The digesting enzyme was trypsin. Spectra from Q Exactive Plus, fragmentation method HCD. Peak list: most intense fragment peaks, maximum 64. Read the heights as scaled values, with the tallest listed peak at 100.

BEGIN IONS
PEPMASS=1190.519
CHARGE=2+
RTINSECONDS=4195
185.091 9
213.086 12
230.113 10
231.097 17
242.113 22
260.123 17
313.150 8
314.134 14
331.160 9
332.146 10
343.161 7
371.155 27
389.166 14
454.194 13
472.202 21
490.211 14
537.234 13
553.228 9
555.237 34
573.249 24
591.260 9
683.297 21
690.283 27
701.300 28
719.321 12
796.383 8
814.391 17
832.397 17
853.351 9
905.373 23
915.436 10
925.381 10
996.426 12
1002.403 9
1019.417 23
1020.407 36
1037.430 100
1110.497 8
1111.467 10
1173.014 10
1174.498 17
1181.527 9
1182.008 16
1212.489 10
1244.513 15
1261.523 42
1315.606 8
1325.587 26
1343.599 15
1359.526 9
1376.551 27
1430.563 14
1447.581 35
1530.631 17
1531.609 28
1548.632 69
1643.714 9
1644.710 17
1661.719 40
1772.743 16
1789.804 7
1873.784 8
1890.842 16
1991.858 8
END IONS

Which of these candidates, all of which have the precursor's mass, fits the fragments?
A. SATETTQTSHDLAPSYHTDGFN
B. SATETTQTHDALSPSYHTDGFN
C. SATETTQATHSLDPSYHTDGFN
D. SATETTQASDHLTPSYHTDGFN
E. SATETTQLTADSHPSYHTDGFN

E: SATETTQLTADSHPSYHTDGFN. Matching b and y ions: 16 for A, 16 for B, 16 for C, 16 for D and 22 for E.

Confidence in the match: 99%
Fragment ions: y5 553.228, y6 690.283, y7 853.351, y9 1037.430, y10 1174.498, y11 1261.523, y12 1376.551, y13 1447.581, y14 1548.632, y15 1661.719, y16 1789.804, y17 1890.842, y18 1991.858, y18 2+ 996.426, y20 2+ 1111.467, b3 260.123, b4 389.166, b5 490.211, b6 591.260, b7 719.321, b8 832.397, b13 1343.599, y9-H2O 1019.417, y9-NH3 1020.407, y11-NH3 1244.513, y12-NH3 1359.526, y13-NH3 1430.563, y14-H2O 1530.631, y14-NH3 1531.609, y15-H2O 1643.714, y15-NH3 1644.710, y16-NH3 1772.743, y17-NH3 1873.784, b3-H2O 242.113, b4-H2O 371.155, b5-H2O 472.202, b6-H2O 573.249, b7-H2O 701.300, b8-H2O 814.391, b9-H2O 915.436, b13-H2O 1325.587, a13 1315.606, p-H2O 2+ 1181.527, p-NH3 2+ 1182.008, int PS 185.091, int TE-H2O 213.086, int TQ 230.113, int TE 231.097, int TTQ-H2O 313.150, int TET-H2O 314.134, int TTQ 331.160, int TET 332.146